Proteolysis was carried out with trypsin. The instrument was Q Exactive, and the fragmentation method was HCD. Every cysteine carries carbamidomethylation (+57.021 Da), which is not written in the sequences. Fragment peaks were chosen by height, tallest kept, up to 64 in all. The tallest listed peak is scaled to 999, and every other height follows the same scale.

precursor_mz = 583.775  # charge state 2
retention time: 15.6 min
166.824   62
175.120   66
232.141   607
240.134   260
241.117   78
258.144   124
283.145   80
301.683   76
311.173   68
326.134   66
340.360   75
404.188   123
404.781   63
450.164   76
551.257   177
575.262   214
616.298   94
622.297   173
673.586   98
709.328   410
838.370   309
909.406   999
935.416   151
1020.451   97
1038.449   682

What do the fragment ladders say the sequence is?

Precursor: m/z 583.775; charge: 2+; neutral mass: 1165.535 Da.

y fragments, read from the C-terminus, starting with one water and one proton (19.018):
y1 175.120: +156.102 = R
y2 232.141: +57.021 = G
y4 404.188: +172.047 = a gap, perhaps D + G
y5 551.257: +147.069 = F
y6 622.297: +71.040 = A
y7 709.328: +87.031 = S
y8 838.370: +129.042 = E
y9 909.406: +71.036 = A
y10 1038.449: +129.043 = E
MH+ exceeds the last y ion by 128.09, corresponding to K

b ladder as read from the N-terminus, with a proton (1.007) as the base:
b2 258.144: +257.137 = a gap, perhaps E + K, or R + T
b? 616.298: +358.154 = unidentified residues
b? 935.416: +319.118 = unidentified residues
Whole peptide (MH+, less water) minus the last b ion: 213.12 = a gap, perhaps G + R, or N + V

So far the sequence reads KEAESAF{172.047}GR, with masses in place of the unread parts.

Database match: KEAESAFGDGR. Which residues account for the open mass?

- GD: calculated 172.048, observed 172.047
Its calculated mass is 1165.536 Da, and the precursor gives 1165.535.

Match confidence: confident, 99%
Explained peaks:
175.12,y1
232.14,y2
404.19,y4
551.26,y5
622.30,y6
709.33,y7
838.37,y8
909.41,y9
1038.45,y10
258.14,b2
616.30,b6
935.42,b9
1020.45,y10-H2O
240.13,b2-H2O
241.12,b2-NH3
311.17,b3-H2O
575.26,p-NH3²⁺